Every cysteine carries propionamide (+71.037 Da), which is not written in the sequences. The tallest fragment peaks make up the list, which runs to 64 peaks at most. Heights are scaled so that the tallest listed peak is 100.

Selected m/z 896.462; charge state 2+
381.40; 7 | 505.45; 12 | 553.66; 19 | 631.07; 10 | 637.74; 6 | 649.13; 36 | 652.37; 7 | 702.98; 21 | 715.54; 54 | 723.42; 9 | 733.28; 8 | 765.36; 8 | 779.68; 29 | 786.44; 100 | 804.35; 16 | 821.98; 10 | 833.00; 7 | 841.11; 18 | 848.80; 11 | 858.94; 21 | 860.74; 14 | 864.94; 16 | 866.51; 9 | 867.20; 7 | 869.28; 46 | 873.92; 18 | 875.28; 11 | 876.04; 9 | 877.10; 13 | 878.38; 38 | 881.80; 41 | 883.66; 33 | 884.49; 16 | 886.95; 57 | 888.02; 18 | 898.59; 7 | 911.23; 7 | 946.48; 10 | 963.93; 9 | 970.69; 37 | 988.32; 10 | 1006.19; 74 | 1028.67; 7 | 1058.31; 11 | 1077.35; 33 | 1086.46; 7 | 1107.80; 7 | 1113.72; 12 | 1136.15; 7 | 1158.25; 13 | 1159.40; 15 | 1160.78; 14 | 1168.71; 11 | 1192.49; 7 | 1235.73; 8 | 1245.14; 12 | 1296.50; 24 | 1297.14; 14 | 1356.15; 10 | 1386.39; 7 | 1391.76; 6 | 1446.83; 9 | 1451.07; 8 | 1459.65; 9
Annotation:
786.44: y8
715.54: y7
970.69: y10
1077.35: b10
804.35: b7-H2O
505.45: y5
875.28: b8-H2O
988.32: b9-H2O
765.36: y15^2
Candidate: YVEDDSIAIAPIVSSGR
ID confidence: probable, 90%
Modifications: none; Theoretical neutral mass: 1790.9050 Da; Share of listed intensity explained: 24%; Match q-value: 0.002; Protein's organism: Eubacterium maltosivorans; Observed mass: 1790.909 Da; Residues whose order the peaks leave open: Y1-V2, E3-I7, A8-I9, P11-I12, V13-R17

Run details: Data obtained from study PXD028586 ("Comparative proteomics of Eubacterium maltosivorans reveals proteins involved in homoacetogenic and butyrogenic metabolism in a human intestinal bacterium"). Sample from Eubacterium maltosivorans. Sample conditions: material: cells; time: late exponential phase. The protease used was trypsin. The mass spectrometer used was LTQ Orbitrap, with CID as the fragmentation method. Fragment masses are of low resolution, good to about 0.5 m/z.